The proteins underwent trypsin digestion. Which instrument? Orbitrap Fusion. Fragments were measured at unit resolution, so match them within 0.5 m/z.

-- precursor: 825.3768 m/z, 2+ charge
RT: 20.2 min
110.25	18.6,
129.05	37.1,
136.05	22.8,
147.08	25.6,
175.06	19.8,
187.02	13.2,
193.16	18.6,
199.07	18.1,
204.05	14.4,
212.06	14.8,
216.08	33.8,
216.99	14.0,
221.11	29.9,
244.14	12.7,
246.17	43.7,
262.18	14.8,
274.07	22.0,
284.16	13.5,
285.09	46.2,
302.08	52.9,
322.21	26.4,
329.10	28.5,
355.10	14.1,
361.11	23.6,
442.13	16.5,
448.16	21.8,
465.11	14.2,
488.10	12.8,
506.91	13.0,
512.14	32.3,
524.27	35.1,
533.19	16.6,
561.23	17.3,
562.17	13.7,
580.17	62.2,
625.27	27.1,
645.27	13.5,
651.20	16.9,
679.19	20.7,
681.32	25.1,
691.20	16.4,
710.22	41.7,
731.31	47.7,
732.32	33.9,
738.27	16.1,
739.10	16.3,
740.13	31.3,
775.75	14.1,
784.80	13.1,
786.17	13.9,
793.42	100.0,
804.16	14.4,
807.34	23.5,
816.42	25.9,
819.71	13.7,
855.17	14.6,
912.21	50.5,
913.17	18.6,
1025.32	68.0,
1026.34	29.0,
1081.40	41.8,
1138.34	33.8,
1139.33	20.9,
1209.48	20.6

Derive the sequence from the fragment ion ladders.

Precursor record: m/z 825.3768 | charge 2+ | neutral mass 1648.739 Da.

The y ladder begins at 19.018 (water plus a proton) and is read from the C-terminus:
y1 175.06: +156.04 = R
y2 322.21: +147.15 = F
y4 580.17: +257.96 = possibly E + E
y5 740.13: +159.96 = C(+57.02)
y6 855.17: +115.04 = D
y7 912.21: +57.04 = G
y8 1025.32: +113.11 = L/I
y9 1138.34: +113.02 = L/I
MH+ exceeds the last y ion by 511.41, corresponding to a gap, left open

b series, N-terminal end first, starting from the mass of a proton (1.007):
b2 285.09: +284.08 = tentatively F + H, or H + M(+15.99), or K/Q + R, order unknown
b4 512.14: +227.05 = tentatively A + R, or K/Q + V, or L/I + N, order unknown
b5 625.27: +113.13 = L/I
b6 738.27: +113.00 = L/I

So far the sequence reads <284.08><227.05>LLGDC[+57.0215]<257.96>FR, with masses in place of the unread parts. Each L may be isoleucine.

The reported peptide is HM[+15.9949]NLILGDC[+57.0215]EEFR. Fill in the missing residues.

HM[+15.9949] accounts for the 284.08 gap (calc. 284.094).
NL accounts for the 227.05 gap (calc. 227.127).
EE accounts for the 257.96 gap (calc. 258.085).
Its calculated mass is 1648.734 Da, and the precursor gives 1648.739.

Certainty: 99%
Peak labels: 175.06 y1+ | 285.09 b2+ | 322.21 y2+ | 512.14 b4+ | 580.17 y4+ | 625.27 b5+ | 738.27 b6+ | 740.13 y5+ | 816.42 precursor-H2O++ | 855.17 y6+ | 912.21 y7+ | 913.17 y7+ isotope | 1025.32 y8+ | 1026.34 y8+ isotope | 1138.34 y9+ | 1139.33 y9+ isotope